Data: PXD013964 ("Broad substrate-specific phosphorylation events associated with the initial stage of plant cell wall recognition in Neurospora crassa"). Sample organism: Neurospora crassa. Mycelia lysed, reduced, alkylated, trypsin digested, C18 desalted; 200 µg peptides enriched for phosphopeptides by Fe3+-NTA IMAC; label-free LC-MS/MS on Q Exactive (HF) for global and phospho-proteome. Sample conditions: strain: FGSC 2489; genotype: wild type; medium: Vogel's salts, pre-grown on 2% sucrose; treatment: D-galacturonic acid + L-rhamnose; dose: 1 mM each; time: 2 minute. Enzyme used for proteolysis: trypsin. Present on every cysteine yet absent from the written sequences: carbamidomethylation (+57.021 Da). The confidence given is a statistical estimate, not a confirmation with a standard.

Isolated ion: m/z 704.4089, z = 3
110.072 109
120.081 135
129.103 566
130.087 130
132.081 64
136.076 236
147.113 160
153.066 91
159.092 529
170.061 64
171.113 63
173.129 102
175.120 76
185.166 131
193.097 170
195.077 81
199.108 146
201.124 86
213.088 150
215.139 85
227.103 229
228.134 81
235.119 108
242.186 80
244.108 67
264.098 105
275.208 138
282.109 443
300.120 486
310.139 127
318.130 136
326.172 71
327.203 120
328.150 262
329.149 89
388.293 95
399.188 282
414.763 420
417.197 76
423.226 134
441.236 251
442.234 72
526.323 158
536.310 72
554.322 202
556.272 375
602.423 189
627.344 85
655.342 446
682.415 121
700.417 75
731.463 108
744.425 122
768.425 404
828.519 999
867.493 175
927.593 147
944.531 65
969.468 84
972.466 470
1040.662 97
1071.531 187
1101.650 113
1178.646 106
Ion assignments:
y1 +K	147.113
y2 +K	275.208
y3 +L	388.293
y5 +TL	602.423
y6 +E	731.463
y7 +P	828.519
y7^2+	414.763
y8 +V	927.593
y9 +L	1040.662
b3 +[Acetyl]-STS	318.130
b4 +V	417.197
b9	972.466
b10 +V	1071.531
y1-H2O	129.103
y1-NH3	130.087
b2-H2O	213.088
b3-H2O	300.120
b4-H2O	399.188
int(PET-H2O)	310.139
int(VPE)	326.172
int(PTK)	327.203
int(PET)	328.150
int(PETL)	441.236
int(PETLL)	554.322
int(PTKND)	556.272
int(PTKNDV)	655.342
int(PETLLK)	682.415
Possible sequences:
#1 [Acetyl]-STSVPTKNDVLVPETLLKK - 90%
Formula: C94H163N23O31
Explained intensity: 57%
Bonds covered: 11 of 18
From protein: Large ribosomal subunit protein uL30 (rpl-7, Q7SBD5)
Protein positions: 2-20
Species: Neurospora crassa
Order taken from the database: S1-S3, P5-D9, T15-L16